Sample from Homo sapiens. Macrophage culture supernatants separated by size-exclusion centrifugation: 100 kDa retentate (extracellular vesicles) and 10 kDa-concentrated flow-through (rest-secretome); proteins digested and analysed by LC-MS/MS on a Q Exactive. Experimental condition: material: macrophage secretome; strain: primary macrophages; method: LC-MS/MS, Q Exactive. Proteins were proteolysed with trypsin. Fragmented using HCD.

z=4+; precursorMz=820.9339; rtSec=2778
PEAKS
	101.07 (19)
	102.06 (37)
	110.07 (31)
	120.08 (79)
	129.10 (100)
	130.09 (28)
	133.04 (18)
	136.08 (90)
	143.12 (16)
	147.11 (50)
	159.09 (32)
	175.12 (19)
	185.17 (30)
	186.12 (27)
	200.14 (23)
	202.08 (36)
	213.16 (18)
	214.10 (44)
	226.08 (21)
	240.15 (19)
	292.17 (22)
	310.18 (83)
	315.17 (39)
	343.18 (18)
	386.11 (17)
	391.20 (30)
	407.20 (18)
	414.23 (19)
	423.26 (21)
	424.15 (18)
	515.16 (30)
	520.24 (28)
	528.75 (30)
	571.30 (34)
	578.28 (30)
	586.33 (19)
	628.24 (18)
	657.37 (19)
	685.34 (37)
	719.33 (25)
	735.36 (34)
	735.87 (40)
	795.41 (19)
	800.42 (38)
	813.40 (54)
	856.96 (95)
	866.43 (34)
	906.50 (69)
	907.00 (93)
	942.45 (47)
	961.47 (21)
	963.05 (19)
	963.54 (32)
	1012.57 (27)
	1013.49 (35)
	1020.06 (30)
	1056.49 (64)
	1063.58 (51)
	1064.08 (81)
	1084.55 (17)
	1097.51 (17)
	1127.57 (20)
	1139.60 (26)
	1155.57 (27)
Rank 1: WRVENQENVSNLVIEDTELKQVAYIYK, secure
PTMs: none
Formula: C147H230N38O47
Error: +8.8 ppm
Protein's organism: Homo sapiens
Neutral mass: 3279.706 Da
Residues whose order the peaks leave open: W1-R2, V3-E4, E15-L19, K20-V22
Annotated peaks: 101.07 imm. Q, 102.06 imm. E, 129.10 y1-H2O, 130.09 y1-NH3, 136.08 imm. Y, 147.11 y1, 159.09 imm. W, 185.17 internal LV-CO, 202.08 internal SN, 213.16 internal LV, 292.17 y2-H2O, 310.18 y2, 315.17 internal SNL, 343.18 b2, 407.20 b6(2+), 414.23 internal VSNL, 423.26 y3, 520.24 b8-NH3(2+), 528.75 b8(2+), 571.30 b4, 578.28 b9(2+), 586.33 y4, 657.37 y5, 685.34 b5, 735.36 b12(2+), 800.42 y13(2+), 813.40 b6, 856.96 y14(2+), 906.50 y15(2+), 907.00 y15(2+) isotope, 942.45 b7, 963.05 y16(2+), 1012.57 y8, 1020.06 y17(2+), 1056.49 b8, 1063.58 y18(2+), 1064.08 y18(2+) isotope, 1127.57 a9, 1155.57 b9